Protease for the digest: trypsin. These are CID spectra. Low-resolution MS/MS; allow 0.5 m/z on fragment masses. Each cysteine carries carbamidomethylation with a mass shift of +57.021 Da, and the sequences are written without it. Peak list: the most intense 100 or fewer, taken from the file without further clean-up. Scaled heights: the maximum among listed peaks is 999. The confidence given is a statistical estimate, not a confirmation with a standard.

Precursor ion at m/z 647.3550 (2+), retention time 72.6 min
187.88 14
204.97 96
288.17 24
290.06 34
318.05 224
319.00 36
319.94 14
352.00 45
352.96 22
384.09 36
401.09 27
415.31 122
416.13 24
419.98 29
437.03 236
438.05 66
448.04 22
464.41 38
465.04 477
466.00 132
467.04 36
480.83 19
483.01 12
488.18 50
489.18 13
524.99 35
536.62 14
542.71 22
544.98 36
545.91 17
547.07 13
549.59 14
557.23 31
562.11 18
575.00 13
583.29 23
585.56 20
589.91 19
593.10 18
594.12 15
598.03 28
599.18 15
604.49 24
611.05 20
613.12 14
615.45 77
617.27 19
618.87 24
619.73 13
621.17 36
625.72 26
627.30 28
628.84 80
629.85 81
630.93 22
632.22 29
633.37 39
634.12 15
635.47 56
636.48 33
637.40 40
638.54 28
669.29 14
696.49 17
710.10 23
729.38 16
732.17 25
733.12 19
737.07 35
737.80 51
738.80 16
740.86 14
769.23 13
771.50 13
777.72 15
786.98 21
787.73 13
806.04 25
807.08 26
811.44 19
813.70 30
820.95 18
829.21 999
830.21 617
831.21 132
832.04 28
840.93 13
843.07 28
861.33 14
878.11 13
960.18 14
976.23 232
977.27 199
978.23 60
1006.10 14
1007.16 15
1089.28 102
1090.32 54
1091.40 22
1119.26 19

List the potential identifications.
* GM(+15.99)IFPPFSIIR 99%

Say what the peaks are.
288.17: y2
401.09: y3
488.18: y4
732.17: y6
829.21: y7
415.31: y7 2+
976.23: y8
1089.28: y9
204.97: b2
318.05: b3
465.04: b4
384.09: y3-NH3
290.06: a3
437.03: a4
466.00: b4 M+1
489.18: y4 M+1
830.21: y7 M+1
1090.32: y9 M+1